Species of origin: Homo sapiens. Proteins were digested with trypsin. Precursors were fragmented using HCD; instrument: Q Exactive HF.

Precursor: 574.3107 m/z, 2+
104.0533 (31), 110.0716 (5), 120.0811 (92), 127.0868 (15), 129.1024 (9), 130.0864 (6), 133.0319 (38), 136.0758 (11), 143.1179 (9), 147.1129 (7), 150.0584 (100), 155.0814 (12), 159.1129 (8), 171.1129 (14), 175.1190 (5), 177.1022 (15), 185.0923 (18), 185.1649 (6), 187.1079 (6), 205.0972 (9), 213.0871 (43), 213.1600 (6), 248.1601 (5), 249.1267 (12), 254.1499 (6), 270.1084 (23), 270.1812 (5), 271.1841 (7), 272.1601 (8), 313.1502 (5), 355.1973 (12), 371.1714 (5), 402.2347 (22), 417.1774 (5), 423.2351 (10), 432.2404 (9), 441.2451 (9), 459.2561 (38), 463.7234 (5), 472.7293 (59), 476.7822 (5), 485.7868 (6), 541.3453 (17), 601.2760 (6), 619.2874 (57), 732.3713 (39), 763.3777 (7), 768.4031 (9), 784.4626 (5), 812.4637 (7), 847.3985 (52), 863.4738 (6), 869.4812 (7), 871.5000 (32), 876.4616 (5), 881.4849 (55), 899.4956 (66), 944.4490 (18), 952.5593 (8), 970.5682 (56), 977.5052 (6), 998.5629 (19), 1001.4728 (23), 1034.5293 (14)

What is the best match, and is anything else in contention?
LGTIRPSSSVM
Confidence: 99%

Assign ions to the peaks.
imm. M (104.0533), a2 (143.1179), y1 (150.0584), b2 (171.1129), y2 (249.1267), b3-18 (254.1499), b3 (272.1601), b9-18^2+ (441.2451), b5 (541.3453), y7 (763.3777), a8 (784.4626), b8 (812.4637), a9 (871.5000), y8 (876.4616), b9-18 (881.4849), b9 (899.4956), a10 (970.5682), y9 (977.5052), b10 (998.5629), y10 (1034.5293)

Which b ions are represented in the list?
b2, b3, b5, b8, b9 and b10.

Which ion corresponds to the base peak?
m/z 150.0584 is labelled y1, which refers to the last residue (M), charge 1+.

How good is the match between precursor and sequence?
m/z (calc) = 574.3106; error = +0.1 ppm.